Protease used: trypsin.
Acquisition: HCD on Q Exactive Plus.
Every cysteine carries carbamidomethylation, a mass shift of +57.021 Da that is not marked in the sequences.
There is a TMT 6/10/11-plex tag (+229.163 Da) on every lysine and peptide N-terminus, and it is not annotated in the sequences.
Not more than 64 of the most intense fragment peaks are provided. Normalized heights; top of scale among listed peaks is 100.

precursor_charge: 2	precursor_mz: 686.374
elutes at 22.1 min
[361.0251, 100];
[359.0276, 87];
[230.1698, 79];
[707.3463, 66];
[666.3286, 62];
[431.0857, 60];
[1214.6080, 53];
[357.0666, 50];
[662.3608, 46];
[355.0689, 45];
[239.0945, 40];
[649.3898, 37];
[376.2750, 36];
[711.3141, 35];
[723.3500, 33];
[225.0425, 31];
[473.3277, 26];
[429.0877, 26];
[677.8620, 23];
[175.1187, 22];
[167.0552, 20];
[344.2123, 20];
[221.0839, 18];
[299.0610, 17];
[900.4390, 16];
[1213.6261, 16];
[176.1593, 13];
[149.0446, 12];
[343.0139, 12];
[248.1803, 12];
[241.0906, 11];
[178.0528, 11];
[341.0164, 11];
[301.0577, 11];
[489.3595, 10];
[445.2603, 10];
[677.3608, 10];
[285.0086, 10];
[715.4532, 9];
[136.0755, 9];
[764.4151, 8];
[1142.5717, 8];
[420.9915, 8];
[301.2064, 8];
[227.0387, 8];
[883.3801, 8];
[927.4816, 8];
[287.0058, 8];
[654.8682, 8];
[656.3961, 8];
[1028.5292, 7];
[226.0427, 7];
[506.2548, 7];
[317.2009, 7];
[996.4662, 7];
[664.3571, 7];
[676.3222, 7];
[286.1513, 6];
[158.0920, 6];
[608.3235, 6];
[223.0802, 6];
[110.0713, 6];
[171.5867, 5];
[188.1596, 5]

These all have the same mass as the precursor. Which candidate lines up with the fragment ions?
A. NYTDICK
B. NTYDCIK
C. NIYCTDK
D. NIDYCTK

B

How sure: 0.99
Annotation:
376.2750 y1 +K
489.3595 y2 +I
649.3898 y3 +C
764.4151 y4 +D
927.4816 y5 +Y
1028.5292 y6 +T
344.2123 b1 +N
445.2603 b2 +T
608.3235 b3 +Y
723.3500 b4 +D
883.3801 b5 +C
996.4662 b6 +I
506.2548 y6-17^2
677.3608 precursor-18^2
677.8620 precursor-17^2
136.0755 imm Y
230.1698 intact tag